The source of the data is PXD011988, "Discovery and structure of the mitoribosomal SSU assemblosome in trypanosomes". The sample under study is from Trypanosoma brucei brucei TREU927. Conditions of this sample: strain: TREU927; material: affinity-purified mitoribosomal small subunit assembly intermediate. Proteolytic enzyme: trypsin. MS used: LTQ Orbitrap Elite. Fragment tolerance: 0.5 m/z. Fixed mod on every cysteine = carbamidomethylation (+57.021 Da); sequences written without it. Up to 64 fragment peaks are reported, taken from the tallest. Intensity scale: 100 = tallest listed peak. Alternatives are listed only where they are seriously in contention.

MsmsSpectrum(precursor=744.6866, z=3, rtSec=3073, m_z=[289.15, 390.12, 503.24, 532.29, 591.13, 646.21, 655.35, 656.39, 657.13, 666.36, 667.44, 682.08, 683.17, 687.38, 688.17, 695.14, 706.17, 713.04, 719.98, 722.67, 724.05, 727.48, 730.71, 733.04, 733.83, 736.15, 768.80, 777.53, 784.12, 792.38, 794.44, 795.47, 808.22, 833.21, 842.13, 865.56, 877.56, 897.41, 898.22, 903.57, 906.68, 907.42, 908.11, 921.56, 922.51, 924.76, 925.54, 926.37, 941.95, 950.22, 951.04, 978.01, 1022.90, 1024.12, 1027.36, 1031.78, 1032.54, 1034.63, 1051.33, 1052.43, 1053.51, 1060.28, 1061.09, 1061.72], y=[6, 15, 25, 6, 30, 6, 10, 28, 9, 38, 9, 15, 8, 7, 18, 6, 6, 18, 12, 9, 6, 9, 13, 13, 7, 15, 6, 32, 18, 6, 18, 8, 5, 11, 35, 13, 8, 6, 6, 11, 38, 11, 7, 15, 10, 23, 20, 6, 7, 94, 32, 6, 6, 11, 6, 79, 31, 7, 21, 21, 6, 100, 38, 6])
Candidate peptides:
* IGYSEEEIMKEEQYLTNR (99%)
Modified residues: none
Formula: C96H150N24O35S
Calculated monoisotopic mass: 2231.0416 Da
Matched intensity: 60%
Bond coverage: 14 of 17
Observed mass: 2231.038 Da
Residues whose order the peaks leave open: M9-E11, N17-R18
Annotated peaks: 289.15 y2+, 390.12 y3+, 503.24 y4+, 532.29 b5-H2O+, 591.13 y9++ or b10++, 655.35 b11++, 656.39 y10++, 666.36 y5+, 667.44 y5+ iso1, 688.17 y16+++, 713.04 y11++, 719.98 b12++, 777.53 y12++, 784.12 b13++, 794.44 y6+, 795.47 y6+ iso1, 808.22 b7+, 842.13 y13++, 865.56 b14++, 897.41 y14-H2O++, 906.68 y14++, 950.22 y15++, 1031.78 y16++, 1052.43 y8+ or b9+, 1060.28 y17++